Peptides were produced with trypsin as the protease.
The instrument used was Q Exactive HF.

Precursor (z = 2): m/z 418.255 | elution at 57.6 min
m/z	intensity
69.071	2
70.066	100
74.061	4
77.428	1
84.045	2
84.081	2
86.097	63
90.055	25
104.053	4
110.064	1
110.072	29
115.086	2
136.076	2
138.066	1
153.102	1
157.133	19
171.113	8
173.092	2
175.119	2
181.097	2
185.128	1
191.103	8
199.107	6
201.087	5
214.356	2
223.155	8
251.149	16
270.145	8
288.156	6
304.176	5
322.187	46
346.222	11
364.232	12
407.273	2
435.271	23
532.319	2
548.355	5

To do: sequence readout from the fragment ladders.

The precursor is at m/z 418.255, its charge is 2+, and its neutral mass is 834.495 Da.

Start at 19.018 (water plus a proton) and follow the y series from the C-terminus:
y1 90.055: +71.037 = A
y2 191.103: +101.048 = T
y3 288.156: +97.053 = P
Delta (MH+ - last y): 547.35 = a gap that this step does not resolve

Series: b; read from: N-terminus; start: a proton (1.007):
b2 185.128: +184.121 = possibly A + L/I
b3 322.187: +137.059 = H
b4 435.271: +113.084 = L/I
b5 548.355: +113.084 = L/I
Interval from the last b ion to the full peptide (MH+ less H2O): 269.14 = a gap that this step does not resolve

The steps fix <184.121>HLLPTA, where a mass stands for residues that they leave open. Mass does not tell L from I, so L stands for either.

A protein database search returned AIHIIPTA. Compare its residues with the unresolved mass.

AI accounts for the 184.121 gap (calc. 184.121).
The peptide's calculated mass is 834.496 Da.

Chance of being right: 0.99
Fragment matches:
ion	m/z
y1 +A	90.06
y2 +T	191.10
y3 +P	288.16
b2 +AI	185.13
b3 +H	322.19
b4 +I	435.27
b5 +I	548.36
y2-H2O	173.09
y3-H2O	270.15
b3-H2O	304.18
a2	157.13
int PT-CO	171.11
int PT-H2O	181.10
int PT	199.11
int IH-CO	223.16
int IH	251.15
int IHI	364.23
immonium P	70.07
immonium T	74.06
immonium L/I	86.10
immonium H	110.07